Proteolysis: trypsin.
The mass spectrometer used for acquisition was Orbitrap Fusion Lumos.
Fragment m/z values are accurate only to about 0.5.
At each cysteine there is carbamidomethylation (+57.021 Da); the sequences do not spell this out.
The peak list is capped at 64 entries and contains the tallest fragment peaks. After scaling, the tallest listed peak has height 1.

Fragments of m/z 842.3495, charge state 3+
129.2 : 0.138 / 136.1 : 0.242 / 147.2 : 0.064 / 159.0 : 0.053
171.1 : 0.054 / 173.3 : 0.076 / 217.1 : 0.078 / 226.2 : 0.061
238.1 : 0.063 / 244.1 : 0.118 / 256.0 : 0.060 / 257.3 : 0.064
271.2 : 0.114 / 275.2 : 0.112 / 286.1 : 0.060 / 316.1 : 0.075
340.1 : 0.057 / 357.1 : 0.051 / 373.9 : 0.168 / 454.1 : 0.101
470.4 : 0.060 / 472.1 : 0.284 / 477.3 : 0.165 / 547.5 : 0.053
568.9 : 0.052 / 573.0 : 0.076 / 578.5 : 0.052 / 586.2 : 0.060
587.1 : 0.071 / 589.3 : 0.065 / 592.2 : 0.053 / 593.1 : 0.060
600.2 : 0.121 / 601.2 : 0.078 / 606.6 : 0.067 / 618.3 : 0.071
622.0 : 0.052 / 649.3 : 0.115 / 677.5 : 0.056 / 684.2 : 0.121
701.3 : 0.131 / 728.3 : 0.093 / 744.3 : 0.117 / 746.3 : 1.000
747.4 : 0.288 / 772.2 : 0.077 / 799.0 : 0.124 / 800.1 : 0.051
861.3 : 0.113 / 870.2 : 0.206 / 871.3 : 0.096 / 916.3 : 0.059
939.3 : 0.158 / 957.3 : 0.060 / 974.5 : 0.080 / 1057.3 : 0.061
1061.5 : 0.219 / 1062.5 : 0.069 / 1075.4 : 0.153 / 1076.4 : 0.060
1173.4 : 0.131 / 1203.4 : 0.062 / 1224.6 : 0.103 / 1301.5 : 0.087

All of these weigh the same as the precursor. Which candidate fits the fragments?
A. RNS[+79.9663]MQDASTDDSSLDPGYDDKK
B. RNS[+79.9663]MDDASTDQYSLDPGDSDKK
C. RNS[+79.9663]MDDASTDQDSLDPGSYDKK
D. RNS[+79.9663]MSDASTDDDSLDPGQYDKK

B fits best.

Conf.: 0.99
Assignments:
ion	m/z
y(7)	746.3
y(7)+i	747.4
y(10)	1061.5
b(7)	870.2
y(7)^2	373.9
y(4)	477.3
b(8)-H2O or b(16)^2	939.3
b(10)-H3PO4	1075.4
b(6)-H3PO4	701.3
b(10)	1173.4
b(5)	684.2
y(6)	649.3
b(2)	271.2
y(8)	861.3
y(2)	275.2
y(11)	1224.6
b(7)+i	871.3
y(7)-H2O	728.3
b(11)	1301.5
y(9)	974.5
b(7)-H3PO4	772.2
y(10)+i	1062.5
y(1)	147.2
y(2)-H2O	257.3
b(11)-H3PO4	1203.4
b(10)-H3PO4+i	1076.4
b(5)-H3PO4	586.2
b(8)	957.3
b(3)-H3PO4	340.1
b(3)-H3PO4^2	171.1
y(5)	592.2